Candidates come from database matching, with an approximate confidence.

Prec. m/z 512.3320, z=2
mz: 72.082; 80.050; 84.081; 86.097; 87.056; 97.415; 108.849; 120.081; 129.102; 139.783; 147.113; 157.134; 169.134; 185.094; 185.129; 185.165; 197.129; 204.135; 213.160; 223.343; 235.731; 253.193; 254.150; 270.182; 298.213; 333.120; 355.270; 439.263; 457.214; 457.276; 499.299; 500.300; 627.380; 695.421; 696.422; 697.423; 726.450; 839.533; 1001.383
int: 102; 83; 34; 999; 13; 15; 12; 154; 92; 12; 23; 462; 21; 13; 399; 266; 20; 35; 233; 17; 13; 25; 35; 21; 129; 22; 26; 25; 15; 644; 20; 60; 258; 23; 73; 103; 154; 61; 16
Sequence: AIIVGIPGVGK
Chance of being right: 99%
Competing matches: nothing close
Mods: none; Molecular formula: C48H86N12O12; Calculated monoisotopic mass: 1022.6488 Da; Precursor mass error: +0.6 ppm; From protein: Adenylate kinase (adkA, A0A060HR20); Location: 8-18
Peak identities:
* 72.082 = immonium V
* 84.081 = immonium K-NH3
* 86.097 = immonium L/I
* 129.102 = y1-H2O
* 147.113 = y1
* 157.134 = a2
* 185.129 = b2
* 185.165 = int IV-CO
* 204.135 = y2
* 213.160 = int IV
* 254.150 = int PGV
* 270.182 = int IVG
* 298.213 = b3
* 457.276 = y5
* 627.380 = y7
* 726.450 = y8
* 839.533 = y9

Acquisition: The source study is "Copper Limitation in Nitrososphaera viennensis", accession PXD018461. Origin (species): Nitrososphaera viennensis EN76. Sample conditions: strain: EN76; material: cells; treatment: copper limitation (TETA chelator); time: 13 days; extract: TRIzol protein extract. The digest was prepared with trypsin. Acquired on Q Exactive Plus. Charge deconvolution was applied to those fragments whose charge was readable.